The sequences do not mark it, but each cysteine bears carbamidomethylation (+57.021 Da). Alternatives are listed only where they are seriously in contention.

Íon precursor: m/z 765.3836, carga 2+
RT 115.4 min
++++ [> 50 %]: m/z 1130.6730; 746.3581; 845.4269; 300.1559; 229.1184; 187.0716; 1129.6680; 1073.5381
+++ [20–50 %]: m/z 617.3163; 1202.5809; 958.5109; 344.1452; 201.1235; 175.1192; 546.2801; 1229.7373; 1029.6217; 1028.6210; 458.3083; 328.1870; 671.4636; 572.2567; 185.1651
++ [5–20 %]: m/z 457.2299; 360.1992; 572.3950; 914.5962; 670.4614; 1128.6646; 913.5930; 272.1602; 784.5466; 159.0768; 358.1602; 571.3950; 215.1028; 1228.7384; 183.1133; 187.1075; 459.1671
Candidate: LDVEDLVEAWNAR (confident)
Molecular formula: C67H104N18O23
Theoretical neutral mass: 1528.7522 Da
Precursor mass error: +0.3 ppm
Matched intensity: 52%
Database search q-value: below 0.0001
From protein: Metal-dependent carboxypeptidase (Pden_3700, A1B8C3)
Taxon: Paracoccus denitrificans
Precursor neutral mass: 1528.753 Da
Residues whose order the peaks leave open: L1-D2, N11-A12
Interpreted peaks: 175.1192 -> y1 | 187.1075 -> int. DV-CO | 201.1235 -> a2 | 215.1028 -> int. DV | 229.1184 -> b2 | 328.1870 -> b3 | 344.1452 -> int. DVE | 358.1602 -> int. EDL | 360.1992 -> y3 | 457.2299 -> b4 | 546.2801 -> y4 | 572.2567 -> b5 | 617.3163 -> y5 | 746.3581 -> y6 | 845.4269 -> y7 | 958.5109 -> y8 | 1073.5381 -> y9 | 1202.5809 -> y10
Likely interfering peptide: GELVTDEIVIGLIR, charge 2, m/z 763.94; its peaks: 187.0716 -> b2 | 300.1559 -> b3 | 458.3083 -> y4 | 571.3950 -> y5 | 670.4614 -> y6 | 1128.6646 -> y10

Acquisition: Sample: Paracoccus denitrificans PD1222. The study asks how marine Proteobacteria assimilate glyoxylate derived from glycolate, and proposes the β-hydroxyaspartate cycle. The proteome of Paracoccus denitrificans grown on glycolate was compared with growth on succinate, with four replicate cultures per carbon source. Recorded for this sample: strain: PD1222; material: cells; time: mid-exponential phase; extract: SDS lysate, tryptic peptides (SP3). Cleaved with trypsin. The peptides were measured on Q Exactive.